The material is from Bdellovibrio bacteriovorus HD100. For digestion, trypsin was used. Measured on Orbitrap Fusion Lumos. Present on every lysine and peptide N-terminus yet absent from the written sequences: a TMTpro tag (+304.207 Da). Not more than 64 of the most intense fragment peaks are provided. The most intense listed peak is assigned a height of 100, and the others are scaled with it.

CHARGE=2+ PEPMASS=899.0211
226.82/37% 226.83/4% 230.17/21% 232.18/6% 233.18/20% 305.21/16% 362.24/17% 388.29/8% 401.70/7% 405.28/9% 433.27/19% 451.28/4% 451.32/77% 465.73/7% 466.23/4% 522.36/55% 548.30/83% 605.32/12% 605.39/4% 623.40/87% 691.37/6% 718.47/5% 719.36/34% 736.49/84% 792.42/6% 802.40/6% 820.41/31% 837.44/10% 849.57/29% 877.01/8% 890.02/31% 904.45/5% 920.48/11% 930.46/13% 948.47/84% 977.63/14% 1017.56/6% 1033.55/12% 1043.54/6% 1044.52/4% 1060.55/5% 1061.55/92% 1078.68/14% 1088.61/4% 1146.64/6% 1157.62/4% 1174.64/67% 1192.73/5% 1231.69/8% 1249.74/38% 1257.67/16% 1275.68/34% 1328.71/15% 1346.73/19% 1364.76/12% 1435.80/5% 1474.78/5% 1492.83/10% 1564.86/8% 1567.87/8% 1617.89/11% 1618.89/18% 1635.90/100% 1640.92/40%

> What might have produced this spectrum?
1. GADGNTQILTAK [very high]

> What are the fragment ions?
1061.55 (b8), 623.40 (y3), 736.49 (y4), 948.47 (b7), 548.30 (b3), 451.32 (y1), 1174.64 (b9), 522.36 (y2), 1249.74 (y9), 719.36 (b5), 1275.68 (b10), 820.41 (b6), 890.02 (p-H2O^2+), 849.57 (y5), 1346.73 (b11), 433.27 (b2), 362.24 (b1), 305.21 (intact tag), 1257.67 (b10-H2O), 1328.71 (b11-H2O), 1078.68 (y7), 977.63 (y6), 930.46 (b7-H2O), 1364.76 (y10), 1033.55 (a8), 605.32 (b4), 920.48 (a7), 405.28 (a2), 1146.64 (a9), 792.42 (a6), 691.37 (a5), 802.40 (b6-H2O), 1043.54 (b8-H2O), 1435.80 (y11), 718.47 (y4-H2O), 1044.52 (b8-NH3)

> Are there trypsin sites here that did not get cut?
No.